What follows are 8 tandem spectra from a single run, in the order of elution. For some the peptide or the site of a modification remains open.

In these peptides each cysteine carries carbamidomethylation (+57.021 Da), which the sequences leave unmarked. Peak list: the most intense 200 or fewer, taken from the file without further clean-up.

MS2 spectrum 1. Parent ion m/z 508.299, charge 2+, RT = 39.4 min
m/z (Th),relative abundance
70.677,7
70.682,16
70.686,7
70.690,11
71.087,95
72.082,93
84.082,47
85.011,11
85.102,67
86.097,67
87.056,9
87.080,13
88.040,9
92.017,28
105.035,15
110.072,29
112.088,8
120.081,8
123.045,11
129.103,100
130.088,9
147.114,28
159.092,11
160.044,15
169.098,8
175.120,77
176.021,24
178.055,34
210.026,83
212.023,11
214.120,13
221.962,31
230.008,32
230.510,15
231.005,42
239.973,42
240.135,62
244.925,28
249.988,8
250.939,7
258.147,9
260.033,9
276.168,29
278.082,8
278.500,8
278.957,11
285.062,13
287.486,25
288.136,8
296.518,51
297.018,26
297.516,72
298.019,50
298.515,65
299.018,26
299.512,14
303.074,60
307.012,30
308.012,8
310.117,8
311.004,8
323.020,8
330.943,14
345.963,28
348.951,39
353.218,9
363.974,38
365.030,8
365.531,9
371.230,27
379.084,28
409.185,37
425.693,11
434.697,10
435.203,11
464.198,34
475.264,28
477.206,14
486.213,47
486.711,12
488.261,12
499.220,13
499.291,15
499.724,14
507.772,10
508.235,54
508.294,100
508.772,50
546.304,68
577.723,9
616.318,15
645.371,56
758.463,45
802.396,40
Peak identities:
  175.120 y(1)
  475.264 y(5)
  546.304 y(6)
  645.371 y(7)
  758.463 y(8)
  258.147 b(2)
  371.230 b(3)
  240.135 b(2)-H2O
  353.218 b(3)-H2O
  499.291 parent-H2O 2+
  214.120 int(AAA)
  72.082 V immonium
  84.082 K-NH3 immonium
  86.097 L/I immonium
  112.088 R-NH3 immonium
Interpretation: EKIVAAASAR
How sure: 0.85
Calculated mass: 1014.5822 Da
Matched intensity: 23%
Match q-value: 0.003

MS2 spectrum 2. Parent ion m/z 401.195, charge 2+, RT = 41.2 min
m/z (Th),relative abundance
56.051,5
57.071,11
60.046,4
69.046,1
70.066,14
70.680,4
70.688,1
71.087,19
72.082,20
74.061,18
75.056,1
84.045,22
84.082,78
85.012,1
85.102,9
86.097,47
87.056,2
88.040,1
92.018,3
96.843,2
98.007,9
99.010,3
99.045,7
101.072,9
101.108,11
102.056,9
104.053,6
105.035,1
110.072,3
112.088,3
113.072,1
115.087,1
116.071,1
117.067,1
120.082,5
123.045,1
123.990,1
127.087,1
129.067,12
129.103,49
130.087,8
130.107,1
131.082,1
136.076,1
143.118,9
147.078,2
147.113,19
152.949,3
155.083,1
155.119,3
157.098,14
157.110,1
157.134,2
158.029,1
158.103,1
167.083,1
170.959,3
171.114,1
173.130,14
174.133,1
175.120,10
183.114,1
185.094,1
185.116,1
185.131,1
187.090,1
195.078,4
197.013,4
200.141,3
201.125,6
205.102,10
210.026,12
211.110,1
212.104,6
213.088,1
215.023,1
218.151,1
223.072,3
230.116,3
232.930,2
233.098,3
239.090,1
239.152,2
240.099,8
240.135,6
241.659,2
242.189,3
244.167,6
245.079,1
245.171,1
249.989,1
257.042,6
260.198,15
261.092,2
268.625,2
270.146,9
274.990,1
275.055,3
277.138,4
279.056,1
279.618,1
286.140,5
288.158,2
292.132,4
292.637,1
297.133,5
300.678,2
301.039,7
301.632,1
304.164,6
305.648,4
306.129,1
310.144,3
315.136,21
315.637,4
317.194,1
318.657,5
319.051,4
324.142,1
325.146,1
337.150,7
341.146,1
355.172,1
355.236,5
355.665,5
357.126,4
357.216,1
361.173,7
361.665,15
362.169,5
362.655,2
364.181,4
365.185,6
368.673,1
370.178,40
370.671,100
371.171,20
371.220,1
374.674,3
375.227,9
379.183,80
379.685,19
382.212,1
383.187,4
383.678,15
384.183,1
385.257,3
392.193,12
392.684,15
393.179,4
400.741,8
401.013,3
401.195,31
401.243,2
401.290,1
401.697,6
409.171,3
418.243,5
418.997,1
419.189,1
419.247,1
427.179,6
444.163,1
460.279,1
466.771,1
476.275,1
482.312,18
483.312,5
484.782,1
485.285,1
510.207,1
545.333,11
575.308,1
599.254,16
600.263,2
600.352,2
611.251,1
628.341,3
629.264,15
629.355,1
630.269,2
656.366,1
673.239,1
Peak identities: none
Interpretation: not identified

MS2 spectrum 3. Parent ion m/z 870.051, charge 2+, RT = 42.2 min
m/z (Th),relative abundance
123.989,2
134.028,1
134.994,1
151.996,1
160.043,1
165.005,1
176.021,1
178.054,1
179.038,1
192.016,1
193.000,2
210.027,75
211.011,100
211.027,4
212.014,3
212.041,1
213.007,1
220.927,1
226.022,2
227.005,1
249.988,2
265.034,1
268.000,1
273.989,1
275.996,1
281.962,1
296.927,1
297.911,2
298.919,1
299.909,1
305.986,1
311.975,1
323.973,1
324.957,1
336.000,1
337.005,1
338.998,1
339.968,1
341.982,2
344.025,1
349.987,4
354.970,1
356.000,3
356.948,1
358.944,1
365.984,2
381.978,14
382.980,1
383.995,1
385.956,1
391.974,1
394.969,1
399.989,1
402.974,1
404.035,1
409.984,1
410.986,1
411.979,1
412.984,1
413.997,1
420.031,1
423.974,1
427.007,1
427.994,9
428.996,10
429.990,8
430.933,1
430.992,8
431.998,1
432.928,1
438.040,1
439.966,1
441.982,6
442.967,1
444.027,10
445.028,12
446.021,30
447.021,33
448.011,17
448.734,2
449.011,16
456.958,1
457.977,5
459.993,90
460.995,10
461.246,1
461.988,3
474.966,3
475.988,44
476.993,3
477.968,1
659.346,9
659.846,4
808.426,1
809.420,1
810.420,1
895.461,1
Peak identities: none
Interpretation: none found

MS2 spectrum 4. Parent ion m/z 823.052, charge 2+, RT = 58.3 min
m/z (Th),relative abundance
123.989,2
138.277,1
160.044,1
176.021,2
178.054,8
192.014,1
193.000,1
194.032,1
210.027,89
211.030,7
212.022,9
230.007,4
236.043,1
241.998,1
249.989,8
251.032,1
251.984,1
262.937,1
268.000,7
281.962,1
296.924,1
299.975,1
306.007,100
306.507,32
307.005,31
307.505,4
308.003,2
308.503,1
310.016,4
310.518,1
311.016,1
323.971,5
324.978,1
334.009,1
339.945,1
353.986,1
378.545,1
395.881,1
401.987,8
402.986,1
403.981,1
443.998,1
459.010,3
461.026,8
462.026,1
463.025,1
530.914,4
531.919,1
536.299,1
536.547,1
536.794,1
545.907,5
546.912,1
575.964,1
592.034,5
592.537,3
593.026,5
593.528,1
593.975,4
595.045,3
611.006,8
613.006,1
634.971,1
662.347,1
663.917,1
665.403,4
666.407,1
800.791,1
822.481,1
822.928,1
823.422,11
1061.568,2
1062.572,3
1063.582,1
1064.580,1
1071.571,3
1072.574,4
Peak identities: none
Interpretation: none found

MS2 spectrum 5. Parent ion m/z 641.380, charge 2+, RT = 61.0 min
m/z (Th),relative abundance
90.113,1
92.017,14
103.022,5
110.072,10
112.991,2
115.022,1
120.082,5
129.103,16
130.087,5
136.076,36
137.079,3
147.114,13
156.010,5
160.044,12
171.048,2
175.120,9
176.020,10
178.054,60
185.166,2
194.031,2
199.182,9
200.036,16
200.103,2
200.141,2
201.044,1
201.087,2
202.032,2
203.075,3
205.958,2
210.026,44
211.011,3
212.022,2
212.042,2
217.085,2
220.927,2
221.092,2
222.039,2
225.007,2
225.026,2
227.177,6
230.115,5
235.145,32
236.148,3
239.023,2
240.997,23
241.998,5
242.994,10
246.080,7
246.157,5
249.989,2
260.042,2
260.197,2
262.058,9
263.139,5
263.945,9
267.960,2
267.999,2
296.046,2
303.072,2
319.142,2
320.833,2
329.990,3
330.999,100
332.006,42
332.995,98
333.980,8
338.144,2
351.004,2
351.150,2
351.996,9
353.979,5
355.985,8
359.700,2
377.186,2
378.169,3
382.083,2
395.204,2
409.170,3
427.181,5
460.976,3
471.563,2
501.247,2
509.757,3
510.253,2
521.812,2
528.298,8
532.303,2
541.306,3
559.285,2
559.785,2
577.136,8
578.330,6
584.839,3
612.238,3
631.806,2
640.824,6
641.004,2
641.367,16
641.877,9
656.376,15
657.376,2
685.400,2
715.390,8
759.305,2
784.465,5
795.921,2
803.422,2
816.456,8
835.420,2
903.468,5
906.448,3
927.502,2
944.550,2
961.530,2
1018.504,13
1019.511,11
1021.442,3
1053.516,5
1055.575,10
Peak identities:
  175.120 y(1)
  246.157 y(2)
  656.376 y(6)
  784.465 y(7)
  528.298 y(10) 2+
  584.839 y(11) 2+
  227.177 b(2)
  541.306 y(5)-H2O
  199.182 a(2)
  657.376 y(6) 13C
Interpretation: LIAEAKPALEAR
How sure: 0.35
Probable second peptide in the scan: YVDTSHGNFLK/2 at m/z 640.82, with y(1) 147.114, y(2) 260.197, b(2) 263.139, b(3) 378.169, y(5) 578.330, y(6) 715.390, y(8) 903.468, y(9) 1018.504, b(9) 1021.442

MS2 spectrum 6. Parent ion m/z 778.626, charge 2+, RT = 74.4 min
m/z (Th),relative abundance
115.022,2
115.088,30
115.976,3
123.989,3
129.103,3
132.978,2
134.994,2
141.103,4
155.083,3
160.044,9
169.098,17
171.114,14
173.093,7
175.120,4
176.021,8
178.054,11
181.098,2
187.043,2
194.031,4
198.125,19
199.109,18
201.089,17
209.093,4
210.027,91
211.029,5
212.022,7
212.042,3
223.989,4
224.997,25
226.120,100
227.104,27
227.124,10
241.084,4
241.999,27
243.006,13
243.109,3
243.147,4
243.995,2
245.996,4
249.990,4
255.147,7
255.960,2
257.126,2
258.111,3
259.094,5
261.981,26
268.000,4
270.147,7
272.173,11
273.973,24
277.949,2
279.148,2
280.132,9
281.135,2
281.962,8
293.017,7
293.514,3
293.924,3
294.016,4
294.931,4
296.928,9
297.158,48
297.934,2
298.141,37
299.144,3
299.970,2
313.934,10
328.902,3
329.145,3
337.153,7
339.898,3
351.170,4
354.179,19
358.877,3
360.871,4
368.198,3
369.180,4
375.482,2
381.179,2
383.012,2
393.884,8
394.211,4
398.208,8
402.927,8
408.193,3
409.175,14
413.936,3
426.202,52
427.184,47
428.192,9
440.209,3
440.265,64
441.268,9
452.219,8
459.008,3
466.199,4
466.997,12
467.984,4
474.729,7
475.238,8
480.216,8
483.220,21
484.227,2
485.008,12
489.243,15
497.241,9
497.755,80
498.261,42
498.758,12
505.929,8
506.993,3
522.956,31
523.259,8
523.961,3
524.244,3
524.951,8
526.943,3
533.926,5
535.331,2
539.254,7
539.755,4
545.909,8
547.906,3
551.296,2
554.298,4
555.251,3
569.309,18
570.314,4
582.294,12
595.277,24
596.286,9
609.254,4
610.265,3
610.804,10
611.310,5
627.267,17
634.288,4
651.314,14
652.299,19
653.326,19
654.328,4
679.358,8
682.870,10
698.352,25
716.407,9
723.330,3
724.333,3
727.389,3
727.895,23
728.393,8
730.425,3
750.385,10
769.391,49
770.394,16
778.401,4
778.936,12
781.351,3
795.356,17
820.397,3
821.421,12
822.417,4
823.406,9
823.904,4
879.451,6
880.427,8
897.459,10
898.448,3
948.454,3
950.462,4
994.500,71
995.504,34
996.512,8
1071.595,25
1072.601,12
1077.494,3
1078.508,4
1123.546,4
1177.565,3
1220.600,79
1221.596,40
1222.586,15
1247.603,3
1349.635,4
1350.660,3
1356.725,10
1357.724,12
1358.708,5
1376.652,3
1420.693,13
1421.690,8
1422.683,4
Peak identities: none
Interpretation: unassigned

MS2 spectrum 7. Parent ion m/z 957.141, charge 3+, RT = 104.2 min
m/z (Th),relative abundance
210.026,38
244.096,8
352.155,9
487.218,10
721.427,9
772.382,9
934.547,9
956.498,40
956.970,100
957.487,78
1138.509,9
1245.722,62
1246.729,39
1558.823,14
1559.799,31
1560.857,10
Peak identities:
  721.427 y(6)
  934.547 y(8)
  1245.722 y(11)
  487.218 b(5)
  1246.729 y(11) 13C
Interpretation: ATNEAPEGANGNGNAQQPTLNVLAQYVK
How sure: 0.60

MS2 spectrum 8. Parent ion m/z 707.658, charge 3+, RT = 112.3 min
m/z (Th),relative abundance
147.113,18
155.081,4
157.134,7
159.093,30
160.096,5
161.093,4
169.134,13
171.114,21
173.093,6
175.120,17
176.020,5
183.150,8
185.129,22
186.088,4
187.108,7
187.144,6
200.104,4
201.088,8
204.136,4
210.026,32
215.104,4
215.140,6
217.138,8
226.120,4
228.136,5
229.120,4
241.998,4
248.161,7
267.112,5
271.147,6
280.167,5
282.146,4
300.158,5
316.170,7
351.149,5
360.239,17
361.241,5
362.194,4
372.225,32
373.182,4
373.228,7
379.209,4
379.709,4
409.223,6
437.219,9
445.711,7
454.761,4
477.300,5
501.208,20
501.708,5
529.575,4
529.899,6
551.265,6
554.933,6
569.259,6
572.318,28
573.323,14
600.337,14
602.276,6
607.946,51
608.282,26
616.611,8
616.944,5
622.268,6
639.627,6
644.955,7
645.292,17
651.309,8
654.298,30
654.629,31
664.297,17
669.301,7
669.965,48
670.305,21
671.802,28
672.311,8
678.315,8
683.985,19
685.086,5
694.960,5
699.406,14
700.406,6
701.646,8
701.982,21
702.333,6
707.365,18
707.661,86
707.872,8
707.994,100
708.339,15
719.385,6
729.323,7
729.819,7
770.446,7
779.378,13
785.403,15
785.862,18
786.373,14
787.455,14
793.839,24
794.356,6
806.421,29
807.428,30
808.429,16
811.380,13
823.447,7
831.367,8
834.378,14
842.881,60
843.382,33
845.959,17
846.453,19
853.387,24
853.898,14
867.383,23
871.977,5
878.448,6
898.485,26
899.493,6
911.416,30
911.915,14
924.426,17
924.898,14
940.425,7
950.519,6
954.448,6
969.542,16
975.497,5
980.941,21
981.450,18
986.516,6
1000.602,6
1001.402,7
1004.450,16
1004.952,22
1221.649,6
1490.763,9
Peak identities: none
Interpretation: unidentified

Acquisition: The sample was digested using trypsin. Spectra from Q Exactive.